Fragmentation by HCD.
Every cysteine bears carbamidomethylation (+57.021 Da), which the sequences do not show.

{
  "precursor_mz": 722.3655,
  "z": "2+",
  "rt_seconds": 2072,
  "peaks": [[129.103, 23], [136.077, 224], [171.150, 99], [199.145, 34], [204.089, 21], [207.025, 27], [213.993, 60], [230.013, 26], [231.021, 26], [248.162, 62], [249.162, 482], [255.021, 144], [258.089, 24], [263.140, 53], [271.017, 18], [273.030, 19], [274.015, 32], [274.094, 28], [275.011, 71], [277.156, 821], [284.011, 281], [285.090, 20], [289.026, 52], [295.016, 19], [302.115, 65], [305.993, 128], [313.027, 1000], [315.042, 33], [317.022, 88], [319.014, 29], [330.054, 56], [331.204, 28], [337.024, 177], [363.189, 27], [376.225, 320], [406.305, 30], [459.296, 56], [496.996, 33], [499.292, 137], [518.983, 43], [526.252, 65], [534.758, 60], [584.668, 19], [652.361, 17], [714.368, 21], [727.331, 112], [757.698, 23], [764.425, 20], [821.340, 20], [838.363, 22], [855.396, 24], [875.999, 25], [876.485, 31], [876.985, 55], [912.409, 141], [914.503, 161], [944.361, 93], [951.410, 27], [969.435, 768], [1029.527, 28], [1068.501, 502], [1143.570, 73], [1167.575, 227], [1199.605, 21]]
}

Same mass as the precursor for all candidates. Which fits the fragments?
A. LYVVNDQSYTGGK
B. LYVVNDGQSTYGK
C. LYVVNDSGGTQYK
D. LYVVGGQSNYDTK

Answer: D
For the b and y ions, the match counts are 7 for A, 7 for B, 7 for C and 12 for D.

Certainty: high
Fragment assignments: 277.16 = b2, 969.44 = y9, 1068.50 = y10, 249.16 = a2, 376.23 = b3, 1167.58 = y11, 136.08 = imm Y, 912.41 = y8, 727.33 = y6, 171.15 = internal-VV-CO, 526.25 = y4, 248.16 = y2, 534.76 = y10++, 263.14 = internal-YV, 199.15 = internal-VV, 363.19 = y3, 951.41 = y9-H2O, 855.40 = y7, 129.10 = y1-H2O, 838.36 = y7-NH3